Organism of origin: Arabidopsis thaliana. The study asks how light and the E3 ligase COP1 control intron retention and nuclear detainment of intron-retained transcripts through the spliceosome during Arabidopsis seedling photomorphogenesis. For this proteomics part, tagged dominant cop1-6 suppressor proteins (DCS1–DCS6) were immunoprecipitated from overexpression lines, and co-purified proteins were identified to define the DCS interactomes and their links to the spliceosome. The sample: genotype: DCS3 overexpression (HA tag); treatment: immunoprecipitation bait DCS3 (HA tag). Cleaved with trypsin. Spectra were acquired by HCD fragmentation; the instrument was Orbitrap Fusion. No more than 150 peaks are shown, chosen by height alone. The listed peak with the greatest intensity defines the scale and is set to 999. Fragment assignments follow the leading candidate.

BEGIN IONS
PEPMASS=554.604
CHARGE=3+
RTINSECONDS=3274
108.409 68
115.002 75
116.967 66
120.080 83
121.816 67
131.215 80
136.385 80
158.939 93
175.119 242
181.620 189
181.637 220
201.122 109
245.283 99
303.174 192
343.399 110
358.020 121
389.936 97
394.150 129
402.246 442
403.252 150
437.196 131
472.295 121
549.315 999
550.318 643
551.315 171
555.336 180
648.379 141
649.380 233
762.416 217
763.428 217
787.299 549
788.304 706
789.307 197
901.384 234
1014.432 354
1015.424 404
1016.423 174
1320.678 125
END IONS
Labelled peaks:
175.119,y1
303.174,y2
402.246,y3
549.315,y4
648.379,y5
762.416,y6
787.299,b7
394.150,b7^2
1014.432,b9
120.080,imm F
403.252,y3 iso1
550.318,y4 iso1
Proposed peptide: GNNRDDDLNVFVQR, probability 0.99
Modified residues: none
Monoisotopic mass: 1660.7917 Da
Explained intensity: 49%
Order taken from the database: G1-D7